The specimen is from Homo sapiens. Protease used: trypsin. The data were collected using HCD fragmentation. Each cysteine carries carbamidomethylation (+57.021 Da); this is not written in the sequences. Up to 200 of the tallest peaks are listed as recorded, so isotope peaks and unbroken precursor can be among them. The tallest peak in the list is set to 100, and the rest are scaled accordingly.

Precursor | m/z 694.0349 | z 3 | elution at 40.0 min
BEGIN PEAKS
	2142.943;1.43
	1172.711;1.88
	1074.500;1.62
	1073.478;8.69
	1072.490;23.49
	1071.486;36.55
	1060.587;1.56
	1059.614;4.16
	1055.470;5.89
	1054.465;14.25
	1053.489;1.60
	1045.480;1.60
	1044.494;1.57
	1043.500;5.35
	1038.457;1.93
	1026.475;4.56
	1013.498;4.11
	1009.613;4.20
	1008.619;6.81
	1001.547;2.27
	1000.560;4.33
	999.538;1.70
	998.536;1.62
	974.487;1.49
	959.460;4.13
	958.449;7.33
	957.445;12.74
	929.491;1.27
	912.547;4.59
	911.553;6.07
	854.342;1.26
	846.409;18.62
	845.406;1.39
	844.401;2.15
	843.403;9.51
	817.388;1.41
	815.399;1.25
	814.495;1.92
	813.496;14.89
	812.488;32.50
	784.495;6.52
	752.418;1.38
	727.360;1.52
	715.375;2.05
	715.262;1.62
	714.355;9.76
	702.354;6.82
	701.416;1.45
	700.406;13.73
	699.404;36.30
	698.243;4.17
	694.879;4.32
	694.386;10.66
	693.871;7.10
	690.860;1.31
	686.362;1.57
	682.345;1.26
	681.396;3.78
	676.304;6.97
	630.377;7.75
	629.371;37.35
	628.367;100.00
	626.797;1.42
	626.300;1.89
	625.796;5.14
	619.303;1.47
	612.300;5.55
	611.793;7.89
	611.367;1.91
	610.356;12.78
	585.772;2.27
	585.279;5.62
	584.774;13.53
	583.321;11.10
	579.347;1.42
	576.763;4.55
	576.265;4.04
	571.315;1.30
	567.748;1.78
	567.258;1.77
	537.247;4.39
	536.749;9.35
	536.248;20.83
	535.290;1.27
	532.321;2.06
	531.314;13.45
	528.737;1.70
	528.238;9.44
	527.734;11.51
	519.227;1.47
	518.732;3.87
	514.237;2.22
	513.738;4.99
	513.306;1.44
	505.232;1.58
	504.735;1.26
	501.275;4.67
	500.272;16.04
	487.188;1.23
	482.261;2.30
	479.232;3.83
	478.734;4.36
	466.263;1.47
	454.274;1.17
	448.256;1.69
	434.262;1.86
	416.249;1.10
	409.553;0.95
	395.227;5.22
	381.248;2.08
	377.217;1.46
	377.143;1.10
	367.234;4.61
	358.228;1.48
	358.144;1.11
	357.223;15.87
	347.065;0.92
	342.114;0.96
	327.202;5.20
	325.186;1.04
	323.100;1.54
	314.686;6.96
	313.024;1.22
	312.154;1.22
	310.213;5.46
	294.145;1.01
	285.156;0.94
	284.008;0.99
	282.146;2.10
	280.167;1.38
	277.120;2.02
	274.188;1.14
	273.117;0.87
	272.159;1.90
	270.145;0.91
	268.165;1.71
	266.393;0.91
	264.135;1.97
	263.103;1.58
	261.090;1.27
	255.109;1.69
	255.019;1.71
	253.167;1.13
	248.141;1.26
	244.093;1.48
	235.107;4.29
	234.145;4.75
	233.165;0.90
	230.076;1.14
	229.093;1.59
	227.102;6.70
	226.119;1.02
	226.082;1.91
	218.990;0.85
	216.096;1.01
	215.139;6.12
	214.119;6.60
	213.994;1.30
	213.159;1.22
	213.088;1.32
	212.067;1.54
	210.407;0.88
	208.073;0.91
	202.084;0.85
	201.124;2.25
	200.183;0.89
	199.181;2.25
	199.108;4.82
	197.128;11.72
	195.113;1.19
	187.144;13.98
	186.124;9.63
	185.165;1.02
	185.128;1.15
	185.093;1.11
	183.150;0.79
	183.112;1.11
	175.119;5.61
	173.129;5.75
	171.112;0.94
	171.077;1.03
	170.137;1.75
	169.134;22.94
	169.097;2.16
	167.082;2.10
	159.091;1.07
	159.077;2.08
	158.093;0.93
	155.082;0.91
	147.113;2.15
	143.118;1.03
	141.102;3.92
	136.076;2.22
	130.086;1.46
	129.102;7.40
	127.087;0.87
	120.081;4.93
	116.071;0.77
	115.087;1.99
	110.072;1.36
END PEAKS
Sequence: SLRPEMENNPVLAPPSLSK isolated at M+1, probability 0.90
Modifications: none
Chemical formula: C90H151N25O29S
Calculated monoisotopic mass: 2078.0830 Da
Share of listed intensity explained: 68%
Bonds covered: 16 of 18
Protein: Insulin-like growth factor 1 receptor (IGF1R, P08069)
Location: 1093-1111
Precursor neutral mass: 2079.083 Da (M+1 peak)
Order not shown by the fragments: S1-L2, S16-L17
What each peak is:
y1-H2O: 129.10
y1-NH3: 130.09
int AP-CO: 141.10
y1: 147.11
int PS-H2O: 167.08
int AP: 169.10
int PV-CO: 169.13
int PV-CO isotope: 170.14
a2: 173.13
b2-H2O: 183.11
int PS: 185.09
int LA: 185.13
int VL-CO: 185.17
int PP: 195.11
int PV: 197.13
int PE-CO: 199.11
b2: 201.12
int VL: 213.16
int EN-CO: 216.10
int EN-H2O: 226.08
int PE: 227.10
int NN: 229.09
y2: 234.15
int EN: 244.09
int EM: 261.09
int PPS-H2O: 264.14
int PPS: 282.15
int PVL: 310.21
y6++: 314.69
b3: 357.22
int PEM: 358.14
b3 isotope: 358.23
int PVLA: 381.25
int PPSL: 395.23
y4-H2O: 416.25
y4: 434.26
b4: 454.27
int PPSLS: 482.26
int PEME: 487.19
y5-H2O: 513.31
b9-NH3++: 527.73
b9-NH3++ isotope: 528.24
b9-NH3++ 2nd isotope: 528.74
y5: 531.31
y5 isotope: 532.32
b9++: 536.25
b9++ isotope: 536.75
b9++ 2nd isotope: 537.25
b10-NH3++: 576.27
b10-NH3++ isotope: 576.76
b5: 583.32
b10++: 584.77
b10++ isotope: 585.28
y6-H2O: 610.36
b11-NH3++: 625.80
b11-NH3++ isotope: 626.30
b11-NH3++ 2nd isotope: 626.80
y6: 628.37
y6 isotope: 629.37
y6 2nd isotope: 630.38
y7-H2O: 681.40
b12-NH3++: 682.35
a6: 686.36
y7: 699.40
y7 isotope: 700.41
y7 2nd isotope: 701.42
b6: 714.36
y8: 812.49
y8 isotope: 813.50
y8 2nd isotope: 814.50
b7: 843.40
b7 isotope: 844.40
b7 2nd isotope: 845.41
y9: 911.55
b8: 957.45
b8 isotope: 958.45
b8 2nd isotope: 959.46
y10: 1008.62
y10 isotope: 1009.61
a9: 1043.50
a9 isotope: 1044.49
b9-H2O: 1053.49
b9-NH3: 1054.47
b9-NH3 isotope: 1055.47
b9: 1071.49
b9 isotope: 1072.49